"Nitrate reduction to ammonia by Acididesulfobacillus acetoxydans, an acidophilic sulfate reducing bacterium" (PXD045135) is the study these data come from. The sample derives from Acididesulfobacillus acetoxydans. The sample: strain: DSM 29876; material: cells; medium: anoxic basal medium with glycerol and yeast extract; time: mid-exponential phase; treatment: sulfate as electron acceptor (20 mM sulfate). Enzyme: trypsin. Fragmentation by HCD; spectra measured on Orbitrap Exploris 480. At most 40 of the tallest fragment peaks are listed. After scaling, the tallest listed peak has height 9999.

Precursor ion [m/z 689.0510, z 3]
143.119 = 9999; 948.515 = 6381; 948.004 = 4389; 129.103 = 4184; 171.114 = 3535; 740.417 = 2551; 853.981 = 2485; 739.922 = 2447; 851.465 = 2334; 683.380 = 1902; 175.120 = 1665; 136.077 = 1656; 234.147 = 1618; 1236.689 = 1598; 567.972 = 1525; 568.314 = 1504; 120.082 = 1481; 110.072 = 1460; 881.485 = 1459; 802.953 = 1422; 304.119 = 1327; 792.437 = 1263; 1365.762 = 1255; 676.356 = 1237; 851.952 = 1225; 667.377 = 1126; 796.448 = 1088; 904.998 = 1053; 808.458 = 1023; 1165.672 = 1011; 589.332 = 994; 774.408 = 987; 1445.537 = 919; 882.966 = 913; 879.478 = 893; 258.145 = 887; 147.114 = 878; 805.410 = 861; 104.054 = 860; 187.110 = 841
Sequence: GISTDILEASAKAYLNALSK - almost certain
Molecular formula: C91H153N23O31; Calculated mass: 2064.1103 Da; Matched intensity: 57%; Species: Acididesulfobacillus acetoxydans; Precursor neutral mass: 2064.131 Da; Order not fixed by the main ion series: G1-I2, S10-K12, Y14-L18
Ion assignments: 129.103 is y1-H2O, 136.077 is imm. Y, 143.119 is a2, 147.114 is y1, 171.114 is b2, 234.147 is y2, 258.145 is b3, 683.380 is y13++, 739.922 is y14++, 740.417 is y14++ isotope, 796.448 is y15++, 808.458 is y7, 853.981 is y16++, 879.478 is y8, 948.004 is y18++, 1165.672 is y11, 1236.689 is y12, 1365.762 is y13